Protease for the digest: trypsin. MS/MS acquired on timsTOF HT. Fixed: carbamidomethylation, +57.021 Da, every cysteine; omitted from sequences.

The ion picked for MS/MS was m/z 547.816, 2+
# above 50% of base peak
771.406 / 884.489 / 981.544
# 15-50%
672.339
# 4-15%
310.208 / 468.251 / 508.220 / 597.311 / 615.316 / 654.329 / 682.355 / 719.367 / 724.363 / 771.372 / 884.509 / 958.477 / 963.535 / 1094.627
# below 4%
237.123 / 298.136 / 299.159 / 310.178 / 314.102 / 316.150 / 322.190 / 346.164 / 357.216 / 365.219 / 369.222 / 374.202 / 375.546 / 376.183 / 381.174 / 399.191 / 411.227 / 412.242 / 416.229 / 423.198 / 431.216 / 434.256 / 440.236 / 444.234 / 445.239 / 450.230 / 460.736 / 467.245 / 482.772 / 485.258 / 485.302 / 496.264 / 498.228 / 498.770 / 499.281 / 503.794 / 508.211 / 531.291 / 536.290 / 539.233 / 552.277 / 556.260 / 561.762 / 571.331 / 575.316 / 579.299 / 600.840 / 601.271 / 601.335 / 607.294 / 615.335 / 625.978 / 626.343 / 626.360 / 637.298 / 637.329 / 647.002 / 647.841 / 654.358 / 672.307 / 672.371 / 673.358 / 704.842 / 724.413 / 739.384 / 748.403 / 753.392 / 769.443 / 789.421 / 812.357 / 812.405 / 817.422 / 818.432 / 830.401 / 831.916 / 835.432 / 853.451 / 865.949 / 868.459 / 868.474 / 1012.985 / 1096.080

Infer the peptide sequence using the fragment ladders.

The precursor, m/z 547.816 with charge state 2+, has neutral mass 1093.617 Da.

y series, read from the C-terminus, starting from water plus a proton (19.018):
y2 310.178: +291.160 = maybe K + Y; order not shown
y3 411.227: +101.049 = T
y4 468.251: +57.024 = G
y5 615.316: +147.065 = F
y6 672.339: +57.023 = G
y7 771.406: +99.067 = V
y8 884.489: +113.083 = L/I
y9 981.544: +97.055 = P
MH+ - last y ion: 113.08 = L/I

Combined: LPLVGFGT[gap 291.160]. These steps give only the mass of each gap. L stands for leucine or isoleucine, which have the same mass.

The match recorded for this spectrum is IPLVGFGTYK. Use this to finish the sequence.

291.160 Da is YK, whose residues add up to 291.158.
The peptide's calculated mass is 1093.617 Da.

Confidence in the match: very strong
Fragment ions:
299.159: y5-H2O^2+
310.178: y2
411.227: y3
468.251: y4
571.331: int PLVGFG
597.311: y5-H2O
615.316: y5
654.329: y6-H2O
672.339: y6
753.392: y7-H2O
771.406: y7
884.489: y8
963.535: y9-H2O
981.544: y9
1094.627: parent